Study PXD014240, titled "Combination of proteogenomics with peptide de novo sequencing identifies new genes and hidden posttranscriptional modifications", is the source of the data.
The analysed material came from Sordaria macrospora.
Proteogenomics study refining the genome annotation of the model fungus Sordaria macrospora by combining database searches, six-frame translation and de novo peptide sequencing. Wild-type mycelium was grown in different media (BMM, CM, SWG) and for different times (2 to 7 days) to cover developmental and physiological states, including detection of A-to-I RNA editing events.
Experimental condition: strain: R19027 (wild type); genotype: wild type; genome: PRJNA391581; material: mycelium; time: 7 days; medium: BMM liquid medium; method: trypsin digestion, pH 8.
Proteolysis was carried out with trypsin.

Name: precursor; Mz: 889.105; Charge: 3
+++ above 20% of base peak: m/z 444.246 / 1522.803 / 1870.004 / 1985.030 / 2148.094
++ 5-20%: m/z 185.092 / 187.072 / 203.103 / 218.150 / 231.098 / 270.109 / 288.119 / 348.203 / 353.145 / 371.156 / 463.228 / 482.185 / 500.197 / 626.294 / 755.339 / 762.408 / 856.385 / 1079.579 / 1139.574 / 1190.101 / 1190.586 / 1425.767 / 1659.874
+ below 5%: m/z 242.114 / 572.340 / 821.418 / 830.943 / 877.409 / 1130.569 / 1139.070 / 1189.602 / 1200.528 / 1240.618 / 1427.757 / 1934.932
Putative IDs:
1. DATTEYDPIHPPGTLEENLKPEAK: 0.99
PTMs: none | Formula: C117H181N29O42 | Calculated monoisotopic mass: 2664.2919 Da | Share of listed intensity explained: 75% | Backbone bonds with an ion: 12 of 23 | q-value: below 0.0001 | Protein: L-lactate dehydrogenase (cytochrome) (SMACR_00310, A0A8S9A964) | Residues: 54-77 | Organism: Sordaria macrospora | Neutral mass: 2664.293 Da
Interpreted peaks: 1522.803 [y14] | 1870.004 [y17] | 444.246 [y4] | 2148.094 [y19] | 1985.030 [y18] | 187.072 [b2] | 371.156 [b4-18] | 1425.767 [y13] | 270.109 [b3-18] | 1659.874 [y15] | 288.119 [b3] | 185.092 [internal-TT-18] | 218.150 [y2] | 348.203 [internal-PIH] | 500.197 [b5-18] | 231.098 [internal-TE] | 463.228 [internal-DPIH] | 203.103 [internal-TT] | 1139.070 [y20^2+] | 1130.569 [y20-17^2+] | 1189.602 [y21^2+] | 572.340 [y5]